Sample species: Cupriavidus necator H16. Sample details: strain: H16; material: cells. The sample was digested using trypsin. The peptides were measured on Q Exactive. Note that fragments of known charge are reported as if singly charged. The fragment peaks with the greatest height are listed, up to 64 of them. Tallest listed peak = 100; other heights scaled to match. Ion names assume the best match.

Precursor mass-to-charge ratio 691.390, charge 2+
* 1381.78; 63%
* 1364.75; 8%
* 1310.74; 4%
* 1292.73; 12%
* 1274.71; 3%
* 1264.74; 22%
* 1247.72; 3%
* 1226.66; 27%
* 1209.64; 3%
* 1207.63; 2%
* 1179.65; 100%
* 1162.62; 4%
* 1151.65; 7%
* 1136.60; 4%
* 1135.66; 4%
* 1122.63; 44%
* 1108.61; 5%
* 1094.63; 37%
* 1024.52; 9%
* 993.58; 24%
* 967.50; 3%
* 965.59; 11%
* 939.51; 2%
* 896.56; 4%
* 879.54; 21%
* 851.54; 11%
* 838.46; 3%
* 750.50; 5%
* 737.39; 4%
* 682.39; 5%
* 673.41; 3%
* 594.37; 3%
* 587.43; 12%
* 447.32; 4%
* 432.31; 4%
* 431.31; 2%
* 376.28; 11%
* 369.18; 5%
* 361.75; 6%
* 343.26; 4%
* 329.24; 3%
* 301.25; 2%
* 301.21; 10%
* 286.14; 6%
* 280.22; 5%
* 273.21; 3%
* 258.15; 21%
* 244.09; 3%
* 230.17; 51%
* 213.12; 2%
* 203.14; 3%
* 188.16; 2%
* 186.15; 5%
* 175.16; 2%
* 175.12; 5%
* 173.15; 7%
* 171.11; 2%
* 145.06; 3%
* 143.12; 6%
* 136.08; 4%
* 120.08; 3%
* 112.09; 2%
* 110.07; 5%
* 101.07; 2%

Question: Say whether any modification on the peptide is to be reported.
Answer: Yes. Present: a TMT 6/10/11-plex tag on the N-terminus and a TMT 6/10/11-plex tag on K1.

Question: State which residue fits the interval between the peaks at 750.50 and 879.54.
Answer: The separation is 129.04, consistent with glutamate (E) at residue mass 129.04.

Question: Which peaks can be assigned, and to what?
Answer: y2 203.14, b1 587.43, b2 750.50, b3 879.54, b4 993.58, b5 1122.63, b6 1179.65, b7 1292.73, b6-NH3 1162.62, a3 851.54, a4 965.59, a5 1094.63, a6 1151.65, a7 1264.74, prec-H2O²⁺ 682.39, prec 1381.78, immonium Y 136.08, cleaved tag 230.17

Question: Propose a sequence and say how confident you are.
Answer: [TMT6plex]-K[TMT6plex]YENEGIA
Confidence: 99%

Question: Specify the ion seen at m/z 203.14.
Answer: At m/z 203.14 the ion is y2, which denotes the last 2 residues (IA), charge 1+.